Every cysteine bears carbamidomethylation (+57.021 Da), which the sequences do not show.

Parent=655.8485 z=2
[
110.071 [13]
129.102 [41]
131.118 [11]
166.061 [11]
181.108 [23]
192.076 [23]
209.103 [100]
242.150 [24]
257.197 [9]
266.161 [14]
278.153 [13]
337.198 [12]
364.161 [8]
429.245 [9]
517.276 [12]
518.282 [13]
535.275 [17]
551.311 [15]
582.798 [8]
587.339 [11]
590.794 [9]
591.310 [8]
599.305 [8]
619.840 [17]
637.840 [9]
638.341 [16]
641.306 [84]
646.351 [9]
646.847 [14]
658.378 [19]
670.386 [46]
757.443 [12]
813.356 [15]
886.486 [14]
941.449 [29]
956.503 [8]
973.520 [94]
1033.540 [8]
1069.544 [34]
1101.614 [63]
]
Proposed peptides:
1. IQKKGDPHEMK | 0.99
Formula: C56H95N17O17S | Precursor mass error: +0.9 ppm | Explained intensity: 45% | Neutral mass: 1309.682 Da | Order not shown by the fragments: G5-D6, P7-E9
Peak assignments: 641.306 = y5, 670.386 = b6, 129.102 = y1-H2O, 1069.544 = y9, 941.449 = y8, 242.150 = b2, 535.275 = y9^2+, 813.356 = y7, 886.486 = b8-H2O, 646.847 = precursor-H2O^2+, 278.153 = y2, 110.071 = H immonium, 517.276 = b9^2+, 590.794 = y10-NH3^2+, 429.245 = internal KKGD, 364.161 = internal PHE, 1033.540 = b9, 582.798 = b10^2+, 599.305 = y10^2+

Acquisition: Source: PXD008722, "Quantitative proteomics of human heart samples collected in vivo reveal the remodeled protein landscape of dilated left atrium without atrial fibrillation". Taxon: Homo sapiens. Sample conditions: material: right atrium biopsy; clinical group: mitral valve regurgitation; fraction: 6. The digestion used trypsin. Data were collected with HCD fragmentation on Q Exactive.